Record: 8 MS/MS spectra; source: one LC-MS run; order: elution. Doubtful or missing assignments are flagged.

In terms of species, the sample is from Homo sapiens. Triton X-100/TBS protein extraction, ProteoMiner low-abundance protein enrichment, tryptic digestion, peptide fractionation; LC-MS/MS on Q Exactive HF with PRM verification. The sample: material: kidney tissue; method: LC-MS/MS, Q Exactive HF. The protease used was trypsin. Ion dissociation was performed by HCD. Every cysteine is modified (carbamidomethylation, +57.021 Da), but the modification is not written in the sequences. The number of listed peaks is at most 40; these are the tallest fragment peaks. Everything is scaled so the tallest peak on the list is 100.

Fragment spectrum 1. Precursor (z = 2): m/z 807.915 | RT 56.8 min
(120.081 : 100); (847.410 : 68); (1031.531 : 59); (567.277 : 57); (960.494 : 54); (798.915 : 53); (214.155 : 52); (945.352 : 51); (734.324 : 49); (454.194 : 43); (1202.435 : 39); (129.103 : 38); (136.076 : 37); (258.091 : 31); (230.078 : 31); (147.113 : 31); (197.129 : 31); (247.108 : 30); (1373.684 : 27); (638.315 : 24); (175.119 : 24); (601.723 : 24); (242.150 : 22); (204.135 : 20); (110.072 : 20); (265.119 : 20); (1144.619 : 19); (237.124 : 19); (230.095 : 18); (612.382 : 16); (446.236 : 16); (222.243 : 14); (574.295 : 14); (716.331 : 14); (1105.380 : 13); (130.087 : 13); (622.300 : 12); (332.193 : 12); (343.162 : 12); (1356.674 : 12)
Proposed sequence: QLN[+0.9840]NLALLCQNQGK 65% or QLNN[+0.9840]LALLCQNQGK 30%
Precursor neutral mass: 1613.815 Da
Assigned peaks, taking the likeliest candidate:
(120.081 : 100) <?>; (847.410 : 68) <y7>; (1031.531 : 59) <y9>; (567.277 : 57) <b5-NH3>; (960.494 : 54) <y8>; (798.915 : 53) <parent-H2O++>; (214.155 : 52) <a2>; (945.352 : 51) <?>; (734.324 : 49) <y6>; (454.194 : 43) <b4-NH3>; (1202.435 : 39) <?>; (129.103 : 38) <y1-H2O>; (136.076 : 37) <?>; (258.091 : 31) <?>; (230.078 : 31) <internal-N[+0.9840]N>; (147.113 : 31) <y1>; (197.129 : 31) <?>; (247.108 : 30) <?>; (1373.684 : 27) <y12>; (638.315 : 24) <b6-NH3>; (175.119 : 24) <?>; (601.723 : 24) <?>; (242.150 : 22) <b2>; (204.135 : 20) <y2>; (110.072 : 20) <?>; (265.119 : 20) <?>; (1144.619 : 19) <y10>; (237.124 : 19) <?>; (230.095 : 18) <?>; (612.382 : 16) <?>; (446.236 : 16) <y4>; (222.243 : 14) <?>; (574.295 : 14) <y5>; (716.331 : 14) <?>; (1105.380 : 13) <?>; (130.087 : 13) <y1-NH3>; (622.300 : 12) <?>; (332.193 : 12) <y3>; (343.162 : 12) <internal-LN[+0.9840]N>; (1356.674 : 12) <?>

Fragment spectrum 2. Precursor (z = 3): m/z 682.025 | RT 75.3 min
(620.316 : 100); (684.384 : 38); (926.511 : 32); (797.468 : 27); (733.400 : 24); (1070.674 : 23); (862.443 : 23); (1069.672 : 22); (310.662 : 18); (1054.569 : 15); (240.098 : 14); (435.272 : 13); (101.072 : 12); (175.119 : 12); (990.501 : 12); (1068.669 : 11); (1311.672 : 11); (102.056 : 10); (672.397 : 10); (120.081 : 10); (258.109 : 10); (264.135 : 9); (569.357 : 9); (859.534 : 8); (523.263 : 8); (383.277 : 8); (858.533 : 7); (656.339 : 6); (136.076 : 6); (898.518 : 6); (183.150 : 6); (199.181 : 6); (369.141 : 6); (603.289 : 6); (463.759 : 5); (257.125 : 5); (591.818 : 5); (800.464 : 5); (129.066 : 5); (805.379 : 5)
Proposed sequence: RLLWDLEQQELPANYR 99%
Calculated mass: 2043.0538 Da | Intensity explained: 74% | Taxon: Homo sapiens | Precursor neutral mass: 2043.053 Da | Order taken from the database: R1-L3, A13-Y15
Assigned peaks:
(620.316 : 100) <y5>; (684.384 : 38) <b5>; (926.511 : 32) <b7>; (797.468 : 27) <b6>; (733.400 : 24) <y6>; (1070.674 : 23) <?>; (862.443 : 23) <y7>; (1069.672 : 22) <?>; (310.662 : 18) <y5++>; (1054.569 : 15) <b8>; (240.098 : 14) <internal-EQ-H2O>; (435.272 : 13) <?>; (101.072 : 12) <imm(Q)>; (175.119 : 12) <y1>; (990.501 : 12) <y8>; (1068.669 : 11) <?>; (1311.672 : 11) <b10>; (102.056 : 10) <imm(E)>; (672.397 : 10) <?>; (120.081 : 10) <?>; (258.109 : 10) <internal-EQ>; (264.135 : 9) <?>; (569.357 : 9) <b4>; (859.534 : 8) <?>; (523.263 : 8) <y4>; (383.277 : 8) <b3>; (858.533 : 7) <?>; (656.339 : 6) <b10++>; (136.076 : 6) <imm(Y)>; (898.518 : 6) <a7>; (183.150 : 6) <?>; (199.181 : 6) <?>; (369.141 : 6) <?>; (603.289 : 6) <y5-NH3>; (463.759 : 5) <b7++>; (257.125 : 5) <internal-QQ>; (591.818 : 5) <b9++>; (800.464 : 5) <?>; (129.066 : 5) <?>; (805.379 : 5) <?>

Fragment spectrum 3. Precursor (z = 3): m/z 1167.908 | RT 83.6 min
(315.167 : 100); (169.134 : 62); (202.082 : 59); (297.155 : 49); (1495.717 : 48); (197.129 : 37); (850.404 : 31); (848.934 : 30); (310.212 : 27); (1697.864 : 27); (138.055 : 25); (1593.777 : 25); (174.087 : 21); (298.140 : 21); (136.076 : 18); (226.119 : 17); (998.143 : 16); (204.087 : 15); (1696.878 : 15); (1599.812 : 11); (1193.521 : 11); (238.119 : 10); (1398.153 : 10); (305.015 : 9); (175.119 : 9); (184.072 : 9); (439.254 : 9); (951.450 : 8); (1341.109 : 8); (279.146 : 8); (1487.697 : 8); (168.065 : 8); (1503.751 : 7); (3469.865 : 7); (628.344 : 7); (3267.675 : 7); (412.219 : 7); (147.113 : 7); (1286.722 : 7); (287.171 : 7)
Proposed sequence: NSLPVPVLETYNTCDTPPPLNNLTPYRDDGK at M+1 90%
Calculated mass: 3499.6929 Da | Intensity explained: 74% | Taxon: Homo sapiens | Precursor neutral mass: 3500.702 Da (M+1 peak) | Order taken from the database: N1-S2, P6-L8, E9-T16, P18-L23, P25-G30
Assigned peaks:
(315.167 : 100) <b3>; (169.134 : 62) <internal-PV-CO>; (202.082 : 59) <b2>; (297.155 : 49) <b3-H2O>; (1495.717 : 48) <y26++>; (197.129 : 37) <internal-PV>; (850.404 : 31) <y7>; (848.934 : 30) <y15++>; (310.212 : 27) <internal-LPV>; (1697.864 : 27) <?>; (138.055 : 25) <?>; (1593.777 : 25) <y28++>; (174.087 : 21) <a2>; (298.140 : 21) <b3-NH3>; (136.076 : 18) <imm(Y)>; (226.119 : 17) <?>; (998.143 : 16) <?>; (204.087 : 15) <?>; (1696.878 : 15) <y15>; (1599.812 : 11) <y14>; (1193.521 : 11) <?>; (238.119 : 10) <?>; (1398.153 : 10) <?>; (305.015 : 9) <?>; (175.119 : 9) <?>; (184.072 : 9) <b2-H2O>; (439.254 : 9) <internal-PVLE>; (951.450 : 8) <y8>; (1341.109 : 8) <y23++>; (279.146 : 8) <?>; (1487.697 : 8) <?>; (168.065 : 8) <?>; (1503.751 : 7) <?>; (3469.865 : 7) <?>; (628.344 : 7) <?>; (3267.675 : 7) <?>; (412.219 : 7) <b4>; (147.113 : 7) <y1>; (1286.722 : 7) <?>; (287.171 : 7) <a3>

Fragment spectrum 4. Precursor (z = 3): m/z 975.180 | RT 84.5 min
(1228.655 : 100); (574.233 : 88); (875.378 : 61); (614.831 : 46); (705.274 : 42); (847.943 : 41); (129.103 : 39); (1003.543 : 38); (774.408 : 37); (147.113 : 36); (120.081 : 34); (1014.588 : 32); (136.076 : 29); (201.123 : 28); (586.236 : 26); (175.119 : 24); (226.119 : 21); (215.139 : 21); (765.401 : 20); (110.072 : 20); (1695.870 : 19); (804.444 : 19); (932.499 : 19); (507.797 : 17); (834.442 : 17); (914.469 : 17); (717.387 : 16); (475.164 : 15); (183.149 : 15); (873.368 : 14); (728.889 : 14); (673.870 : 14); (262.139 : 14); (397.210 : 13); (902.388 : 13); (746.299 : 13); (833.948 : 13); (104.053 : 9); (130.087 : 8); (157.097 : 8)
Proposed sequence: KPTGLLHLLDEESNFPQATNQTLLDK at M+1 90%
Calculated mass: 2921.5135 Da | Intensity explained: 49% | Taxon: Homo sapiens | Precursor neutral mass: 2922.518 Da (M+1 peak) | Order taken from the database: K1-E12, P16-Q17, T19-L24
Assigned peaks:
(1228.655 : 100) <y11>; (574.233 : 88) <?>; (875.378 : 61) <?>; (614.831 : 46) <y11++>; (705.274 : 42) <?>; (847.943 : 41) <b15++>; (129.103 : 39) <y1-H2O>; (1003.543 : 38) <y9>; (774.408 : 37) <b14++>; (147.113 : 36) <y1>; (120.081 : 34) <imm(F)>; (1014.588 : 32) <?>; (136.076 : 29) <?>; (201.123 : 28) <?>; (586.236 : 26) <?>; (175.119 : 24) <?>; (226.119 : 21) <internal-PQ>; (215.139 : 21) <internal-TL>; (765.401 : 20) <b14-H2O++>; (110.072 : 20) <imm(H)>; (1695.870 : 19) <?>; (804.444 : 19) <?>; (932.499 : 19) <y8>; (507.797 : 17) <?>; (834.442 : 17) <?>; (914.469 : 17) <?>; (717.387 : 16) <b13++>; (475.164 : 15) <?>; (183.149 : 15) <?>; (873.368 : 14) <?>; (728.889 : 14) <?>; (673.870 : 14) <b12++>; (262.139 : 14) <y2>; (397.210 : 13) <?>; (902.388 : 13) <?>; (746.299 : 13) <?>; (833.948 : 13) <?>; (104.053 : 9) <?>; (130.087 : 8) <y1-NH3>; (157.097 : 8) <?>

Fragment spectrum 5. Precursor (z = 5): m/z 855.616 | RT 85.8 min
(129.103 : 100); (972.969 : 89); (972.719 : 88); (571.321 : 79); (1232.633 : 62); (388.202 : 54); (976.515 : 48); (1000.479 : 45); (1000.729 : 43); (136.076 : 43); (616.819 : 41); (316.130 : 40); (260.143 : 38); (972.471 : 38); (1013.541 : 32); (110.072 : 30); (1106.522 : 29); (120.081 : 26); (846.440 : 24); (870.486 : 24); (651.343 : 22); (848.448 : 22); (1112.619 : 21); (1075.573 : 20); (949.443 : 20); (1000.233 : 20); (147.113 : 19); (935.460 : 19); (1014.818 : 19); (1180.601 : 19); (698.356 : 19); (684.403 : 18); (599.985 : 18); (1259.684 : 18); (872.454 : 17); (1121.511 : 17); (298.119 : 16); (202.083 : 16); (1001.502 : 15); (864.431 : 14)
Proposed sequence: MKQPGTDAFQKPVPLEQHPDYAEYIFHPMDLCTLEK 60%
Precursor neutral mass: 4273.044 Da
Assigned peaks:
(129.103 : 100) <y1-H2O>; (972.969 : 89) <?>; (972.719 : 88) <?>; (571.321 : 79) <?>; (1232.633 : 62) <?>; (388.202 : 54) <b3>; (976.515 : 48) <?>; (1000.479 : 45) <?>; (1000.729 : 43) <?>; (136.076 : 43) <imm(Y)>; (616.819 : 41) <?>; (316.130 : 40) <?>; (260.143 : 38) <b2>; (972.471 : 38) <?>; (1013.541 : 32) <?>; (110.072 : 30) <imm(H)>; (1106.522 : 29) <y9>; (120.081 : 26) <imm(F)>; (846.440 : 24) <?>; (870.486 : 24) <?>; (651.343 : 22) <?>; (848.448 : 22) <?>; (1112.619 : 21) <?>; (1075.573 : 20) <?>; (949.443 : 20) <y23+++>; (1000.233 : 20) <?>; (147.113 : 19) <y1>; (935.460 : 19) <?>; (1014.818 : 19) <y25+++>; (1180.601 : 19) <?>; (698.356 : 19) <?>; (684.403 : 18) <?>; (599.985 : 18) <?>; (1259.684 : 18) <?>; (872.454 : 17) <?>; (1121.511 : 17) <y18++>; (298.119 : 16) <?>; (202.083 : 16) <?>; (1001.502 : 15) <?>; (864.431 : 14) <?>

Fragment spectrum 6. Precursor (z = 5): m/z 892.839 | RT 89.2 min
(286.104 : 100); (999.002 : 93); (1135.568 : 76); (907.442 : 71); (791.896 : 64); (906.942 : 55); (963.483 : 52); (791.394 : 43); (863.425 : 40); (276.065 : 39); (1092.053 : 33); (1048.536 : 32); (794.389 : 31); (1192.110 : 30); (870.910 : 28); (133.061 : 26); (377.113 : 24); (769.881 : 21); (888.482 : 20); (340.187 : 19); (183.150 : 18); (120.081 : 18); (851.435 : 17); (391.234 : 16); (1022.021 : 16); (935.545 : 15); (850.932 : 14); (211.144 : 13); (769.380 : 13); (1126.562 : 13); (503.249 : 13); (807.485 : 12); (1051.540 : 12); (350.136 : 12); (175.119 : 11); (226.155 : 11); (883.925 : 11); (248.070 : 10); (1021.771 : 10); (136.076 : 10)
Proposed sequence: DCTPIEYPKPDGQISFDLLSSVALSGTNHEHDQPAHLTLR at M+1 90%
Calculated mass: 4458.1550 Da | Intensity explained: 62% | Taxon: Homo sapiens | Precursor neutral mass: 4459.159 Da (M+1 peak) | Order taken from the database: D1-C2, P4-L18, G26-D32, P34-L39
Assigned peaks:
(286.104 : 100) <?>; (999.002 : 93) <y18++>; (1135.568 : 76) <y21++>; (907.442 : 71) <y16++ isotope>; (791.896 : 64) <?>; (906.942 : 55) <y16++>; (963.483 : 52) <y17++>; (791.394 : 43) <?>; (863.425 : 40) <y15++>; (276.065 : 39) <b2>; (1092.053 : 33) <y20++>; (1048.536 : 32) <y19++>; (794.389 : 31) <?>; (1192.110 : 30) <y22++>; (870.910 : 28) <?>; (133.061 : 26) <?>; (377.113 : 24) <b3>; (769.881 : 21) <?>; (888.482 : 20) <?>; (340.187 : 19) <internal-PIE>; (183.150 : 18) <internal-PI-CO>; (120.081 : 18) <imm(F)>; (851.435 : 17) <?>; (391.234 : 16) <?>; (1022.021 : 16) <?>; (935.545 : 15) <y8>; (850.932 : 14) <?>; (211.144 : 13) <internal-PI>; (769.380 : 13) <?>; (1126.562 : 13) <y21-H2O++>; (503.249 : 13) <internal-PIEY>; (807.485 : 12) <y7>; (1051.540 : 12) <?>; (350.136 : 12) <internal-SFD>; (175.119 : 11) <y1>; (226.155 : 11) <internal-PK>; (883.925 : 11) <?>; (248.070 : 10) <a2>; (1021.771 : 10) <?>; (136.076 : 10) <imm(Y)>

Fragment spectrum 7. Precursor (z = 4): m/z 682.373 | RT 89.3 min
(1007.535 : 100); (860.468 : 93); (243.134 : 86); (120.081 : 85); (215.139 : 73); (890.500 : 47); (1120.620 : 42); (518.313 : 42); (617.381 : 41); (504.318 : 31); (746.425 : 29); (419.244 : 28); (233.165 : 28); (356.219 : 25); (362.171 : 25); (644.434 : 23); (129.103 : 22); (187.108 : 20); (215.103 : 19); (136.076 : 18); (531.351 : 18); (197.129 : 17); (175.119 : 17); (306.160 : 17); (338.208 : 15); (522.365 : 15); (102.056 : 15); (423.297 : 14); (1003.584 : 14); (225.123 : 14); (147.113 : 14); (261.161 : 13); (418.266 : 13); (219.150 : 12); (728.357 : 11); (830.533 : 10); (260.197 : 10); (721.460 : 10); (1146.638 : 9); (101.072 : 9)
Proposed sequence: VPILVAQEGESSQQLNDSSVIISALK at M+1 90%
Calculated mass: 2724.4545 Da | Intensity explained: 21% | Taxon: Homo sapiens | Precursor neutral mass: 2725.463 Da (M+1 peak) | Order taken from the database: V1-P2, A6-Q7, E8-L15, N16-S18, S19-V20, S23-A24
Assigned peaks:
(1007.535 : 100) <?>; (860.468 : 93) <?>; (243.134 : 86) <?>; (120.081 : 85) <?>; (215.139 : 73) <?>; (890.500 : 47) <b9-NH3>; (1120.620 : 42) <?>; (518.313 : 42) <?>; (617.381 : 41) <?>; (504.318 : 31) <?>; (746.425 : 29) <?>; (419.244 : 28) <?>; (233.165 : 28) <?>; (356.219 : 25) <?>; (362.171 : 25) <?>; (644.434 : 23) <y6>; (129.103 : 22) <y1-H2O>; (187.108 : 20) <?>; (215.103 : 19) <?>; (136.076 : 18) <?>; (531.351 : 18) <y5>; (197.129 : 17) <b2>; (175.119 : 17) <?>; (306.160 : 17) <?>; (338.208 : 15) <?>; (522.365 : 15) <b5>; (102.056 : 15) <imm(E)>; (423.297 : 14) <b4>; (1003.584 : 14) <?>; (225.123 : 14) <?>; (147.113 : 14) <y1>; (261.161 : 13) <?>; (418.266 : 13) <y4>; (219.150 : 12) <?>; (728.357 : 11) <?>; (830.533 : 10) <y8>; (260.197 : 10) <y2>; (721.460 : 10) <b7>; (1146.638 : 9) <y11>; (101.072 : 9) <imm(Q)>

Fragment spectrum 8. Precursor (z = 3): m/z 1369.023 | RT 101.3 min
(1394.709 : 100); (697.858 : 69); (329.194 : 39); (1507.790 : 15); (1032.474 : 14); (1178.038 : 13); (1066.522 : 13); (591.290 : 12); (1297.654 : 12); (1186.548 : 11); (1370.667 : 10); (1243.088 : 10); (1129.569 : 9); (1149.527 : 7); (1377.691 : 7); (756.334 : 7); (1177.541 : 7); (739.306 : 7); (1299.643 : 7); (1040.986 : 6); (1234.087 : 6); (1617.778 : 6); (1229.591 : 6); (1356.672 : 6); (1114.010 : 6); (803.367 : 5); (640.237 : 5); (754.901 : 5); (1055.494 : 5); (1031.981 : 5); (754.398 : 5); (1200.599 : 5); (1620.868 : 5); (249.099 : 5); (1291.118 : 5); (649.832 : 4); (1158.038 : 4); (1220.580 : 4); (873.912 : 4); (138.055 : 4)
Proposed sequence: QHEDFVWLHDTLIETTDYAGLIIPPAPTKPDFDGPR 90%
Calculated mass: 4104.0269 Da | Intensity explained: 90% | Taxon: Homo sapiens | Precursor neutral mass: 4104.047 Da | Order taken from the database: Q1-V6, W7-L8, H9-D17, Y18-A19, P27-K29, P30-D31, F32-D33, G34-R36
Assigned peaks:
(1394.709 : 100) <y13>; (697.858 : 69) <y13++>; (329.194 : 39) <y3>; (1507.790 : 15) <y14>; (1032.474 : 14) <b17-NH3++>; (1178.038 : 13) <b20-NH3++>; (1066.522 : 13) <?>; (591.290 : 12) <y5>; (1297.654 : 12) <y12>; (1186.548 : 11) <b20++>; (1370.667 : 10) <?>; (1243.088 : 10) <b21++>; (1129.569 : 9) <y10>; (1149.527 : 7) <b19-NH3++>; (1377.691 : 7) <y13-NH3>; (756.334 : 7) <b6>; (1177.541 : 7) <b20-H2O++>; (739.306 : 7) <b6-NH3>; (1299.643 : 7) <b22++>; (1040.986 : 6) <b17++>; (1234.087 : 6) <b21-H2O++>; (1617.778 : 6) <b13-NH3>; (1229.591 : 6) <?>; (1356.672 : 6) <?>; (1114.010 : 6) <b18-NH3++>; (803.367 : 5) <y7>; (640.237 : 5) <b5-NH3>; (754.901 : 5) <y14++ isotope>; (1055.494 : 5) <b8>; (1031.981 : 5) <b17-H2O++>; (754.398 : 5) <y14++>; (1200.599 : 5) <y11>; (1620.868 : 5) <y15>; (249.099 : 5) <b2-NH3>; (1291.118 : 5) <b22-NH3++>; (649.832 : 4) <?>; (1158.038 : 4) <b19++>; (1220.580 : 4) <?>; (873.912 : 4) <b14-NH3++>; (138.055 : 4) <?>